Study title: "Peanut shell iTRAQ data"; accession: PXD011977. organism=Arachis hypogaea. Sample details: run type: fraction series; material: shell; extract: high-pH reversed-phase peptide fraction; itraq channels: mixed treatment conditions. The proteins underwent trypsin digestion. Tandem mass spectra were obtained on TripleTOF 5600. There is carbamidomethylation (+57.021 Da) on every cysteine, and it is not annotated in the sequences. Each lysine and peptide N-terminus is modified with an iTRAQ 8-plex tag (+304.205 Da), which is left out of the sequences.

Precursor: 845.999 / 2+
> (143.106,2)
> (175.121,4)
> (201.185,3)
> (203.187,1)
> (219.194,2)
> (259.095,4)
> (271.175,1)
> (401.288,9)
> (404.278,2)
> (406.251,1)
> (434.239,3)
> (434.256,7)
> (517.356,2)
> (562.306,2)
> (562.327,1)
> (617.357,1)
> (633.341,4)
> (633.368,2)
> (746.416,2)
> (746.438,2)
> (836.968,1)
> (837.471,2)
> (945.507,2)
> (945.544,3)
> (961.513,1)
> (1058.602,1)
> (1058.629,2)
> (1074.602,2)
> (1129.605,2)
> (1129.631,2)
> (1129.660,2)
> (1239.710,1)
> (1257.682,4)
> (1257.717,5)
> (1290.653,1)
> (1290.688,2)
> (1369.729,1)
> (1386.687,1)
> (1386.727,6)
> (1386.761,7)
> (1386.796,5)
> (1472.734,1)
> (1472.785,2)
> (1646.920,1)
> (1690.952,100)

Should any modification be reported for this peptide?
None.

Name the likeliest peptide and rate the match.
EQAITNLTDLLR - 0.99

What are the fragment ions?
175.121 is y1 | 271.175 is y2-NH3 | 401.288 is y3 | 434.256 is b1 | 562.306 is b2 | 617.357 is y5 | 633.341 is b3 | 746.438 is b4 | 836.968 is parent-H2O^2 | 837.471 is parent-NH3^2 | 945.544 is y8 | 961.513 is b6 | 1058.629 is y9 | 1074.602 is b7 | 1129.660 is y10 | 1239.710 is y11-H2O | 1257.717 is y11 | 1290.688 is b9 | 1386.727 is b10-NH3

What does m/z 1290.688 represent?
The peak at m/z 1290.688 is b9: the first 9 residues (EQAITNLTD), charge 1+.

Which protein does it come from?
PCI domain-containing protein (Ahy_A10g048042, A0A445B439), residues 121 to 132; it is shared, with other genes numbering 3.

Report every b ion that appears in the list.
b1, b2, b3, b4, b6, b7 and b9.